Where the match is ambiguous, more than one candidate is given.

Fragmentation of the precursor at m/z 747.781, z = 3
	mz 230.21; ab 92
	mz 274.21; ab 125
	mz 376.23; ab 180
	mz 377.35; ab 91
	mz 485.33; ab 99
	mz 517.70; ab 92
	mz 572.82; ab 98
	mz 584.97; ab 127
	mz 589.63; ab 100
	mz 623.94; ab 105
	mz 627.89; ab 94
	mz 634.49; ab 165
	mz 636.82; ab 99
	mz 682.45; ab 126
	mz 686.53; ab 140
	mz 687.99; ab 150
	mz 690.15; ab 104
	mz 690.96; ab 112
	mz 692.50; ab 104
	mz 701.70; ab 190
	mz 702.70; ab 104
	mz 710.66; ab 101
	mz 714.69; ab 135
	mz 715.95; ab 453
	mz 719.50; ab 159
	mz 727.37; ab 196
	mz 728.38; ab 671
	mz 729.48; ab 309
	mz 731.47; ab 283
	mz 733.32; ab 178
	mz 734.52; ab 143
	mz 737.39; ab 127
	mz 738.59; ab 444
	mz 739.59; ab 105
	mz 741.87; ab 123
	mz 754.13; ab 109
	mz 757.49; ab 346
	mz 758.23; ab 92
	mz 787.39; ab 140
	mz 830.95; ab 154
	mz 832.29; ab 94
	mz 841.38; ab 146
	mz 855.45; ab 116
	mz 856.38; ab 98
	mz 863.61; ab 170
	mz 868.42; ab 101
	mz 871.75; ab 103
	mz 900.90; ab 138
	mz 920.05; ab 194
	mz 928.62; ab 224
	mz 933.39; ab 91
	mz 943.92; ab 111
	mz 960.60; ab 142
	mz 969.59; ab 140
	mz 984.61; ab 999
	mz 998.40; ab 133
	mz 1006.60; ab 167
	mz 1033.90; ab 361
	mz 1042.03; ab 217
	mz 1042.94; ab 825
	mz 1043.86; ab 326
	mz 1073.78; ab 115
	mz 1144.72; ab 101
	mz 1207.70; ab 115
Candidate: (tmt)-GVVQDLQQAISK(tmt)LEVR
Reliability: confident
Mods: a TMT 6/10/11-plex tag on the N-terminus and a TMT 6/10/11-plex tag on K12
Calculated monoisotopic mass: 2240.3258 Da
Backbone bonds with an ion: 11 of 15
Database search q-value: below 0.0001
Observed mass: 2240.321 Da
Residues the ladder does not order: G1-V2, Q4-D5, S11-K12, L13-E14
Marked peaks: 274.21 y2 +VR, 960.60 y6, 1073.78 y7 +I, 1144.72 y8 +A, 572.82 y8^2, 636.82 y9^2 +Q, 757.49 y11^2 +LQ, 928.62 y14^2 +VQD, 485.33 b3 +(tmt)-GVV, 728.38 b5 +QD, 841.38 b6 +L, 969.59 b7 +Q, 584.97 b9^2 +QA, 863.61 b12^2 +ISK(tmt), 984.61 b14^2 +LE, 1033.90 b15^2 +V, 741.87 precursor-18^3, 729.48 b5 M+1

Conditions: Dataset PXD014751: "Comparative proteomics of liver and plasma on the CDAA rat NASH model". The origin of the sample is Rattus norvegicus. Protease: trypsin. Instrument: Orbitrap Fusion Lumos; fragmentation: CID. The fragment scans are low resolution (about ±0.5 m/z).